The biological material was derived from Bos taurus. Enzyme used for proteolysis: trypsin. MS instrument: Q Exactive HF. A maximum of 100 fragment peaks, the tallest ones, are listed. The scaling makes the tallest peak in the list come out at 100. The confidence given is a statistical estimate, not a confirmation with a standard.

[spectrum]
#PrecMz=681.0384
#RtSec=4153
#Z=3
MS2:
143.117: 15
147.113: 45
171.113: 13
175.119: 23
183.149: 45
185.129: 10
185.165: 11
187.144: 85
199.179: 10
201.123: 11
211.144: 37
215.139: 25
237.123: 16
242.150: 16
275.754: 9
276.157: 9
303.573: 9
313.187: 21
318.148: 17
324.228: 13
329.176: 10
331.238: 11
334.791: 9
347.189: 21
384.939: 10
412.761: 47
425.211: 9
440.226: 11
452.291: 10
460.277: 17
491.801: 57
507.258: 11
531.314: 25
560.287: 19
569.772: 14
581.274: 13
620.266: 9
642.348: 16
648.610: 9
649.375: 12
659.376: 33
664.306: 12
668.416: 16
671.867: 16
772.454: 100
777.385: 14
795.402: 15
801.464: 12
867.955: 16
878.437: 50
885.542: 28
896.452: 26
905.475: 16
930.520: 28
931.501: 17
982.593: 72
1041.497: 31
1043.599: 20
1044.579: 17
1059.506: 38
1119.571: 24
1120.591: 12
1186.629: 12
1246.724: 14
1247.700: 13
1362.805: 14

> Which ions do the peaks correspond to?
- 147.113: y1
- 276.157: y2
- 347.189: y3
- 460.277: y4
- 531.314: y5
- 659.376: y6
- 772.454: y7
- 885.542: y8
- 982.593: y9
- 491.801: y9++
- 1246.724: y11
- 215.139: b2
- 329.176: b4
- 581.274: b6
- 795.402: b8
- 896.452: b9
- 1059.506: b10
- 642.348: y6-NH3
- 905.475: y17-NH3++
- 664.306: b7-H2O
- 777.385: b8-H2O
- 878.437: b9-H2O
- 1041.497: b10-H2O
- 569.772: b11-H2O++
- 187.144: a2
- 143.117: internal-LG-CO
- 171.113: internal-LG
- 183.149: internal-PI-CO
- 185.129: internal-AI
- 211.144: internal-PI
- 242.150: internal-LQ
- 313.187: internal-LQA
- 324.228: internal-PIL

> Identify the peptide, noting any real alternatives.
TLGGDHTITYPILQAIAEK
Posterior probability: 0.99

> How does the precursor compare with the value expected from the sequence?
The expected m/z is 681.0370, making the error +2.1 ppm.

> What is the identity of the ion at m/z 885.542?
m/z 885.542 is labelled y8, which refers to the last 8 residues (ILQAIAEK), charge 1+.

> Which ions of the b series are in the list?
b2, b4, b6, b8, b9 and b10.

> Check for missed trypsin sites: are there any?
Zero missed sites.